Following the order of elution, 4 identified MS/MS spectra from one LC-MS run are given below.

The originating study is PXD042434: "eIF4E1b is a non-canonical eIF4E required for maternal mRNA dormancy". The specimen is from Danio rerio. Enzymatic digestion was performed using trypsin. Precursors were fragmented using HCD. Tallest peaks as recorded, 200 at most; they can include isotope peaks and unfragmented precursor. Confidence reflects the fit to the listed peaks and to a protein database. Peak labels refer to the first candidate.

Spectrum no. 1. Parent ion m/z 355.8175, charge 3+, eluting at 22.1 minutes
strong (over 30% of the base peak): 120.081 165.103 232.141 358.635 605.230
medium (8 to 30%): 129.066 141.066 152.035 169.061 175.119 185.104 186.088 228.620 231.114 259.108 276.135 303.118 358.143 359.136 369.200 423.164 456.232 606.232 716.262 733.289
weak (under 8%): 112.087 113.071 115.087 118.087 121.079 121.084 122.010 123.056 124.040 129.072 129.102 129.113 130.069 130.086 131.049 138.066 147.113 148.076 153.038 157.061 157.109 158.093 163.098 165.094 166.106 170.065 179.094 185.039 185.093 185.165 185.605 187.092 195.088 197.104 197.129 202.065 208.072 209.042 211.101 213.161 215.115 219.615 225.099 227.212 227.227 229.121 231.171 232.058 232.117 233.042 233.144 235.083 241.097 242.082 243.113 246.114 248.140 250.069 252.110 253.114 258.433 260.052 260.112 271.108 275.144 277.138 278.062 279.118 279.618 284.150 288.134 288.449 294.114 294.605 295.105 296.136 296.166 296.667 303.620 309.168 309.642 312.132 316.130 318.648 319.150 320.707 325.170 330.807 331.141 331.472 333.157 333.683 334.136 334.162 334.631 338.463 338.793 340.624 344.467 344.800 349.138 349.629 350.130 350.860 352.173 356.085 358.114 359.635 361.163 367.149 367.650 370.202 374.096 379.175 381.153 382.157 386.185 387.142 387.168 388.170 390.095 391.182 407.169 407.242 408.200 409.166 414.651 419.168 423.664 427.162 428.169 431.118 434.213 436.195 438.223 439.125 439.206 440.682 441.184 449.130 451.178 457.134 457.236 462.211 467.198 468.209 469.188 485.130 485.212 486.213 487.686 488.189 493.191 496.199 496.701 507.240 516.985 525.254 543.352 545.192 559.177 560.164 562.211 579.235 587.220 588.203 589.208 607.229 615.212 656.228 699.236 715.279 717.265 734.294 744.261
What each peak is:
112.087,immonium R-NH3
120.081,immonium F
121.084,immonium F iso1
129.113,immonium R
157.109,y_1-H2O
158.093,a_2
169.061,b_2-NH3
170.065,b_2-NH3 iso1
175.119,y_1
185.104,y_3(2+)
185.605,y_3(2+) iso1
186.088,b_2
187.092,b_2 iso1
195.088,HG internal
197.104,SH-CO internal
215.115,y_2-NH3
219.615,y_4-H2O(2+)
225.099,SH internal
228.620,y_4(2+)
229.121,y_4(2+) iso1
232.141,y_2
233.144,y_2 iso1
248.140,QF-CO internal
250.069,QC[+45.9877]-CO internal
276.135,QF internal
277.138,QF internal iso1
278.062,QC[+45.9877] internal
294.114,y_5-H2O(2+)
294.605,y_5-NH3(2+)
295.105,y_5-NH3(2+) iso1
303.118,y_5(2+)
303.620,y_5(2+) iso1
316.130,b_3-NH3
333.157,b_3
352.173,y_3-NH3
356.085,C[+45.9877]SH-H2O internal
358.143,y_6-H2O(2+)
358.635,y_6-NH3(2+)
359.136,y_6-NH3(2+) iso1
359.635,y_6-NH3(2+) iso2
367.149,y_6(2+)
367.650,y_6(2+) iso1
369.200,y_3
370.202,y_3 iso1
374.096,C[+45.9877]SH internal
431.118,C[+45.9877]SHG internal
438.223,y_4-H2O
439.206,y_4-NH3
440.682,y_7(2+)
441.184,y_7(2+) iso1
456.232,y_4
457.236,y_4 iso1
496.199,y_8-NH3(2+)
496.701,y_8-NH3(2+) iso1
587.220,y_5-H2O
588.203,y_5-NH3
589.208,y_5-NH3 iso1
605.230,y_5
606.232,y_5 iso1
715.279,y_6-H2O
716.262,y_6-NH3
717.265,y_6-NH3 iso1
733.289,y_6
734.294,y_6 iso1
Proposed peptide: GQFQC[+45.9877]SHGR
Estimated probability: 90%
Source protein: Uncharacterized protein si:dkey-88l16.3 isoform X1 (si:dkey-88l16.3, A0AC58GLH5)

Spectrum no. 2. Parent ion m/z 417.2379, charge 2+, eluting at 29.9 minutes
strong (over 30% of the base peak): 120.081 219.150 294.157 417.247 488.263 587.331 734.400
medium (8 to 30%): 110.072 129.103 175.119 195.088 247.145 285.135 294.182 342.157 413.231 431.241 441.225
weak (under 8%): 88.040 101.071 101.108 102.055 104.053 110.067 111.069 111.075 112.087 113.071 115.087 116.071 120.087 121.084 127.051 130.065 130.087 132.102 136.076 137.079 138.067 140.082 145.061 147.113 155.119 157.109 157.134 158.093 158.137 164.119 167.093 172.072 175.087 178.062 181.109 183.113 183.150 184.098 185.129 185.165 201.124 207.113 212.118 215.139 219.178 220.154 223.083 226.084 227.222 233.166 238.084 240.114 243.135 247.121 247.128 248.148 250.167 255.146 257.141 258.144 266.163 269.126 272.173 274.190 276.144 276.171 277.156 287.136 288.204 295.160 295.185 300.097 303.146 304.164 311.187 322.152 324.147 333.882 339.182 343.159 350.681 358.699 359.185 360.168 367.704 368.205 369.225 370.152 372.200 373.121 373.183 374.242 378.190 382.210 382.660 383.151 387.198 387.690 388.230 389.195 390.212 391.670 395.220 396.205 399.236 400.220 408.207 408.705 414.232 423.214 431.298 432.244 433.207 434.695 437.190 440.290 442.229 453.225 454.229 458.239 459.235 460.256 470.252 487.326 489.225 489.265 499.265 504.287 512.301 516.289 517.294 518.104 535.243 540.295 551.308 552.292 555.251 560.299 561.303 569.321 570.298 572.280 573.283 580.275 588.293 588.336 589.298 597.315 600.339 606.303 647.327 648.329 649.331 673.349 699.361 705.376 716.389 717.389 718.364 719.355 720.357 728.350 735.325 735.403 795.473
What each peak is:
101.108,immonium K
110.072,immonium H
111.075,immonium H iso1
120.081,immonium F
121.084,immonium F iso1
129.103,y_1-H2O
130.087,y_1-NH3
147.113,y_1
167.093,GH-CO internal
195.088,GH internal
219.150,a_2
220.154,a_2 iso1
247.145,b_2
248.148,b_2 iso1
257.141,HF-CO internal
258.144,HF-CO internal iso1
276.171,y_2-H2O
277.156,y_2-NH3
285.135,HF internal
294.157,VGH internal
294.182,y_2
295.160,VGH internal iso1
295.185,y_2 iso1
304.164,FVG internal
342.157,GHF internal
343.159,GHF internal iso1
367.704,y_6(2+)
368.205,y_6(2+) iso1
413.231,y_3-H2O
414.232,y_3-H2O iso1
431.241,y_3
432.244,y_3 iso1
441.225,FVGH internal
442.229,FVGH internal iso1
470.252,y_4-H2O
488.263,y_4
489.265,y_4 iso1
512.301,a_5
540.295,b_5
587.331,y_5
588.336,y_5 iso1
734.400,y_6
735.403,y_6 iso1
Proposed peptide: VFVGHFK
Estimated probability: 99%
Monoisotopic mass: 832.4596 Da; Error: +2.0 ppm; Bond coverage: 6 of 6; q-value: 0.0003; Source protein: Polyadenylate-binding protein 1-like isoform X1 (pabpc1l, A0AC58G6B4); Stretches of unproven order: none

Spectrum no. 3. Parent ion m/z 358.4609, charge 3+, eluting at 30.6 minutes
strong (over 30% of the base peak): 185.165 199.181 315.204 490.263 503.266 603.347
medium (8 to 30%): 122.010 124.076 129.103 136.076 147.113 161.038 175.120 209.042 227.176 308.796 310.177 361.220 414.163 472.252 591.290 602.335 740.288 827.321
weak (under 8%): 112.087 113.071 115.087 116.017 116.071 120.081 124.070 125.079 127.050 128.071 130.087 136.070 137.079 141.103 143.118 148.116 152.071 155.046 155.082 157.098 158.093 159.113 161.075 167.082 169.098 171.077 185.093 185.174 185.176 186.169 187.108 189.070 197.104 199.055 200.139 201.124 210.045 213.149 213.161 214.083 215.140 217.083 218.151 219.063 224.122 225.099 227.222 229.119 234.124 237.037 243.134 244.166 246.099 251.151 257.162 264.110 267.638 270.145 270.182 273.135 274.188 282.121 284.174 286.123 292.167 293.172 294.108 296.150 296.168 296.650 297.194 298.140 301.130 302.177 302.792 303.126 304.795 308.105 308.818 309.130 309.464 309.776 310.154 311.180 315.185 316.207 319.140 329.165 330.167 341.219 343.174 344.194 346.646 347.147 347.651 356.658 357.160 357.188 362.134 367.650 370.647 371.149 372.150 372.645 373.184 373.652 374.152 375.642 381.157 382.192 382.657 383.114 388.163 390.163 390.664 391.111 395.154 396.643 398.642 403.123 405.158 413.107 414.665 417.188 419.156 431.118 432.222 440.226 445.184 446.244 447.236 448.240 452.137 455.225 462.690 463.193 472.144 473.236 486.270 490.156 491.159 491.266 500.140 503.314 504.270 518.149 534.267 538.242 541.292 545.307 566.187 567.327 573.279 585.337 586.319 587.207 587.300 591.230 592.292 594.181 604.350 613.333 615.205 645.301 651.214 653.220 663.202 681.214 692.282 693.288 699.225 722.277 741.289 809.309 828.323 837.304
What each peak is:
122.010,a_1
129.103,y_1-H2O
130.087,y_1-NH3
136.076,immonium Y
137.079,immonium Y iso1
147.113,y_1
148.116,y_1 iso1
219.063,a_2
224.122,y_3(2+)
267.638,y_4(2+)
292.167,y_2-H2O
296.150,y_5(2+)
296.650,y_5(2+) iso1
308.796,y_8(3+)
309.130,y_8(3+) iso1
309.464,y_8(3+) iso2
310.177,y_2
311.180,y_2 iso1
362.134,y_6-NH3(2+)
370.647,y_6(2+)
371.149,y_6(2+) iso1
405.158,y_7-H2O(2+)
414.163,y_7(2+)
414.665,y_7(2+) iso1
447.236,y_3
448.240,y_3 iso1
462.690,y_8(2+)
463.193,y_8(2+) iso1
534.267,y_4
573.279,y_5-H2O
591.290,y_5
592.292,y_5 iso1
722.277,y_6-H2O
740.288,y_6
741.289,y_6 iso1
809.309,y_7-H2O
827.321,y_7
828.323,y_7 iso1
Proposed peptide: C[+45.9877]PSC[+45.9877]GSHYK
Estimated probability: 90%
Probably co-isolated: LVGMPAK, charge 2, m/z 358.21; its peaks: b_2 213.161, y_2 218.151, b_3 270.182, y_3 315.204, y_4 446.244, y_5 503.266, y_6 602.335

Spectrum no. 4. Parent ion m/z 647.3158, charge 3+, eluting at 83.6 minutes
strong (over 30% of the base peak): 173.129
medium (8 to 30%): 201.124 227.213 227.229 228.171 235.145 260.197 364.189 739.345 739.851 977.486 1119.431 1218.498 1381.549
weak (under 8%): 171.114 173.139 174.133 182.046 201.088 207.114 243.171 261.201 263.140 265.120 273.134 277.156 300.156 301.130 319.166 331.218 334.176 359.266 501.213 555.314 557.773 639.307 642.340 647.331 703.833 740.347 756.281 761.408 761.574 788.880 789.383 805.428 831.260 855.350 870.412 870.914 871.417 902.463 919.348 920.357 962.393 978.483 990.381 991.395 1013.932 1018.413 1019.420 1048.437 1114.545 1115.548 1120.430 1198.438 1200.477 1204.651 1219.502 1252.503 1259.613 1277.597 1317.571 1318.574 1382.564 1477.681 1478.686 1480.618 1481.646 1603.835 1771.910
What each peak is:
171.114,VA internal
173.129,a_2
174.133,a_2 iso1
201.088,AE internal
201.124,b_2
228.171,VK internal
235.145,YV-CO internal
243.171,y_2-NH3
260.197,y_2
261.201,y_2 iso1
263.140,YV internal
273.134,YH-CO internal
277.156,LY internal
300.156,VAE internal
301.130,YH internal
334.176,YVA internal
359.266,y_3
364.189,b_3
501.213,AEYH internal
557.773,y_10(2+)
639.307,y_11(2+)
703.833,y_12(2+)
739.345,y_13(2+)
739.851,y_13(2+) iso1
740.347,y_13(2+) iso2
761.408,y_7
788.880,y_14(2+)
789.383,y_14(2+) iso1
870.412,y_15(2+)
870.914,y_15(2+) iso1
871.417,y_15(2+) iso2
977.486,y_9
978.483,y_9 iso1
1114.545,y_10
1115.548,y_10 iso1
1259.613,y_11-H2O
1277.597,y_11
1477.681,y_13
1478.686,y_13 iso1
Proposed peptide: SLYVAEYHSESGEEVKL
Estimated probability: 99%
Monoisotopic mass: 1938.9211 Da; Error: +2.3 ppm; Bond coverage: 10 of 16; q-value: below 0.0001; Source protein: Probable ATP-dependent RNA helicase DDX6 (ddx6, A0AC58HUN9); Stretches of unproven order: S1-L2, S9-E10, S11-E14, K16-L17